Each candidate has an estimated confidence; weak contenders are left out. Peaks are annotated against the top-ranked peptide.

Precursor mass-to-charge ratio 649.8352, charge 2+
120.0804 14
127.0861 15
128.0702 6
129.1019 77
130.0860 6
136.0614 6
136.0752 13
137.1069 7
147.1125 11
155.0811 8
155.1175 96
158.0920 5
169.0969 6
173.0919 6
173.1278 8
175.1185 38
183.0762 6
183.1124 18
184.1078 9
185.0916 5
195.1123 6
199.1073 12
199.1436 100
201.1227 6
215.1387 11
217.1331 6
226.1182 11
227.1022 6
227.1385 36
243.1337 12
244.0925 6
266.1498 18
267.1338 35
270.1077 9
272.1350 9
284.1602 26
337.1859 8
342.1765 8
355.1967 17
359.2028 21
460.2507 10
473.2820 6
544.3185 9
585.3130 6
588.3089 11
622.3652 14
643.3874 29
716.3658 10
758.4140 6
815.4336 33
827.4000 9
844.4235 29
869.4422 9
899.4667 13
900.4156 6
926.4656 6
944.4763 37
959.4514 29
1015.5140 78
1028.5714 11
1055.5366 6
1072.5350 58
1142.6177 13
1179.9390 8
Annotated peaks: 1015.5140: y10; 175.1185: y1; 944.4763: y9; 267.1338: b2-NH3; 815.4336: y8; 643.3874: y6; 284.1602: b2; 266.1498: b2-H2O; 355.1967: b3; 544.3185: y5; 272.1350: y2-NH3; 337.1859: b3-H2O; 473.2820: y4; 926.4656: y9-H2O; 758.4140: y7; 128.0702: a1; 158.0920: y1-NH3
Call: (+26.02)-EKAEGDVAALNR, leaning, 80%; alternatively other, doubtful, 20%
Observed mass: 1297.656 Da

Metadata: Sample origin: Homo sapiens. The study characterises S656, a molecular glue degrader that drives CRL4-dependent degradation of cyclin K, found in a phenotypic screen of primary acute myeloid leukemia specimens. Whole-proteome mass spectrometry compared OCI-AML5 cells treated for 5 hours with 8 µM S656 or DMSO vehicle in biological triplicate. The sample: strain: OCI-AML5; material: cells. Digestion of the proteins employed trypsin. Fragmentation by HCD; spectra measured on Q Exactive HF.